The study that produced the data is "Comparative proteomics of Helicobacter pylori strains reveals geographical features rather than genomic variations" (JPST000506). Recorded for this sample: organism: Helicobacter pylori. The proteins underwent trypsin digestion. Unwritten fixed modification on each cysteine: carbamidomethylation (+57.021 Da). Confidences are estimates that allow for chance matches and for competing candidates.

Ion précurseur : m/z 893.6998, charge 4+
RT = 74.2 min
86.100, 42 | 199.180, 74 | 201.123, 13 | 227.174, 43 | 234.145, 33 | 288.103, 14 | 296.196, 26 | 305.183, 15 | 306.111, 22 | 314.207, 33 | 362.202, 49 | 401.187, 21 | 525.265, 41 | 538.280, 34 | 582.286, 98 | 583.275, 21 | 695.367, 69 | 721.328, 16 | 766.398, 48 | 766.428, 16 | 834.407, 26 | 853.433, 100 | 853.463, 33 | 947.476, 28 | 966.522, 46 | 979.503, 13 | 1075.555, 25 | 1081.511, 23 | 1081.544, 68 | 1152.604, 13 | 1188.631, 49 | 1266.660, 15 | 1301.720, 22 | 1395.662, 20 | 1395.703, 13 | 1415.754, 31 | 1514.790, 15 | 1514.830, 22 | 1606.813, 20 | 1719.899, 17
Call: IISMSPPSSGGTHLIQILNVMENADLSALGYGASK (confidence 0.90)
Elemental formula: C155H255N41O51S2; Precursor error: -10.1 ppm; Share of listed intensity explained: 63%; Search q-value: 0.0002; Residues the ladder does not order: M4-Q16, L18-M21, E22-A24, S34-K35
Ions assigned: 199.18 = a2 | 201.12 = IS internal | 227.17 = b2 | 234.15 = y2 | 296.20 = b3-H2O | 305.18 = y3 | 306.11 = SMS internal | 314.21 = b3 | 362.20 = y4 | 525.27 = y5 | 582.29 = y6 | 695.37 = y7 | 766.40 = y8 | 853.43 = y9 | 966.52 = y10 | 1081.54 = y11 | 1395.66 = y14 | 1606.81 = b16 | 1719.90 = b17